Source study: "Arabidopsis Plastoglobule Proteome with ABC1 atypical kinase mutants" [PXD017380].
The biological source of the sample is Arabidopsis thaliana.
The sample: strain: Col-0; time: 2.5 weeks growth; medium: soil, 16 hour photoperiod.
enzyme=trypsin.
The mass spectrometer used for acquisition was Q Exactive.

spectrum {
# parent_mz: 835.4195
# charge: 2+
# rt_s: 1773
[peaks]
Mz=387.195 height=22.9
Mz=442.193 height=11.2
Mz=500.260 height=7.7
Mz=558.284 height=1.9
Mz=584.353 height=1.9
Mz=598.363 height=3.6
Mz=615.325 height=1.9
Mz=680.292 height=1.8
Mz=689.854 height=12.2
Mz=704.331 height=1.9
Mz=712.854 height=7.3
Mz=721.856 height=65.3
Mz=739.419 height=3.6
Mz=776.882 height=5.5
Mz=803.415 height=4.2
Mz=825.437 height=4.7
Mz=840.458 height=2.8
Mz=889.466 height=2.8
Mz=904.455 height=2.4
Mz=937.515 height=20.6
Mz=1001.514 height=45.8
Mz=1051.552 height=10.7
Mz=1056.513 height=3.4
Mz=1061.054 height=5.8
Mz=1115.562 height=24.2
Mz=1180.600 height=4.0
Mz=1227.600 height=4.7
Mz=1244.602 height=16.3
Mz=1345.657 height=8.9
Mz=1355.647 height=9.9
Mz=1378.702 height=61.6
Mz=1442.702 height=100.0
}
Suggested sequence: VQPTENPTGM(+15.99)VLPDR (99%)
Cleavages seen: 7 of 14
Measured neutral mass: 1668.824 Da
Fragment ions:
442.193 int. PTEN
558.284 y10²⁺
615.325 int. PTGM(+15.99)VL
689.854 y13-CH4SO²⁺
712.854 y13-H2O²⁺
721.856 y13²⁺
739.419 y7-CH4SO
776.882 y14-H2O²⁺
803.415 y7
840.458 y8-CH4SO
904.455 y8
937.515 y9-CH4SO
1001.514 y9
1115.562 y10
1180.600 y11-CH4SO
1244.602 y11
1345.657 y12
1378.702 y13-CH4SO
1442.702 y13